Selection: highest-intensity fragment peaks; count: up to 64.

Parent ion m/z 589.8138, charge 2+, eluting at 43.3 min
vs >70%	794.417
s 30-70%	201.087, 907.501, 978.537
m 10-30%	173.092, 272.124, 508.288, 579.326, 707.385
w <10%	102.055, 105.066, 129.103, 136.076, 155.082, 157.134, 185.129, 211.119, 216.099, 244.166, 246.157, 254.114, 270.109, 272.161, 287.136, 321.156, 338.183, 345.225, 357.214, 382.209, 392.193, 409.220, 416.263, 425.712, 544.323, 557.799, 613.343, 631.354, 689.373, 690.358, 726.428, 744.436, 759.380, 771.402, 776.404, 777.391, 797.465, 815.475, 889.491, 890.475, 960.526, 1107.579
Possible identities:
  AEALSQAVARY: 99%
Chemical formula: C51H83N15O17
Error: +3.3 ppm
Matched intensity: 88%
Stretches of unproven order: R10-Y11
What each peak is:
102.055 → immonium E
136.076 → immonium Y
157.134 → AL-CO internal
173.092 → a2
185.129 → AL internal
201.087 → b2
216.099 → SQ internal
254.114 → b3-H2O
272.124 → b3
272.161 → ALS internal
287.136 → SQA internal
321.156 → y2-NH3
338.183 → y2
392.193 → y3-NH3
409.220 → y3
508.288 → y4
579.326 → y5
690.358 → y6-NH3
707.385 → y6
776.404 → y7-H2O
777.391 → y7-NH3
794.417 → y7
889.491 → y8-H2O
890.475 → y8-NH3
907.501 → y8
960.526 → y9-H2O
978.537 → y9
1107.579 → y10

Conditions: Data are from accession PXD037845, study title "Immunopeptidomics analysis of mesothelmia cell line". Biological source: Homo sapiens. Sample preparation did not include digestion with a protease. The experiment used Orbitrap Fusion as its mass spectrometer.